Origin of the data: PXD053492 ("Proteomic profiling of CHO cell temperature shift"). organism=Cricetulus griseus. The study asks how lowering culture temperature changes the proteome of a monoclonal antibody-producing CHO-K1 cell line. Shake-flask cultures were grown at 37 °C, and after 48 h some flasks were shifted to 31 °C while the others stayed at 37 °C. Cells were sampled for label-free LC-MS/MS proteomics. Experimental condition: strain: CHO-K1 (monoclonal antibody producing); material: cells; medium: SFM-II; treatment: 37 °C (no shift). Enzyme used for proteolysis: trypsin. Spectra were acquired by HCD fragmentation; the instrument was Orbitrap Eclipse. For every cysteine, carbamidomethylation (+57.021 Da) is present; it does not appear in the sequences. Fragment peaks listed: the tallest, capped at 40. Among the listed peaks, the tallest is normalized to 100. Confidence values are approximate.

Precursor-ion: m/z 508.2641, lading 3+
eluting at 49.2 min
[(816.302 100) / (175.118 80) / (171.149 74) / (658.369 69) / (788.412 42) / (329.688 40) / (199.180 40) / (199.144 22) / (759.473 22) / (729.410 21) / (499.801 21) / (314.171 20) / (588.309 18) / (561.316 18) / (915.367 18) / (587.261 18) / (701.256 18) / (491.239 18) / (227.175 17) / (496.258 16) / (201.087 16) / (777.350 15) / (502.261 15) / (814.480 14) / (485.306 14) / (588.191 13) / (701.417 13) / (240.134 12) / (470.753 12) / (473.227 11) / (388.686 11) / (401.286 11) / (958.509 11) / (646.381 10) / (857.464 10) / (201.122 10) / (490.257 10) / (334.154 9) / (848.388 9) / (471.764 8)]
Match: QEAVHTQAPCLLR (0.99)
Chemical formula: C64H107N21O20S
Calculated monoisotopic mass: 1521.7722 Da
Precursor mass error: -1.1 ppm
Intensity explained: 36%
Measured neutral mass: 1521.770 Da
Residues the ladder does not order: Q1-H5
Assignments: 175.118 is y1; 658.369 is y5; 329.688 is y5^2; 729.410 is y6; 561.316 is y4; 777.350 is b7-NH3; 502.261 is precursor-H2O^3; 470.753 is y8-H2O^2; 473.227 is b9-NH3^2; 388.686 is b7-H2O^2; 401.286 is y3; 958.509 is y8; 857.464 is y7; 848.388 is b8-NH3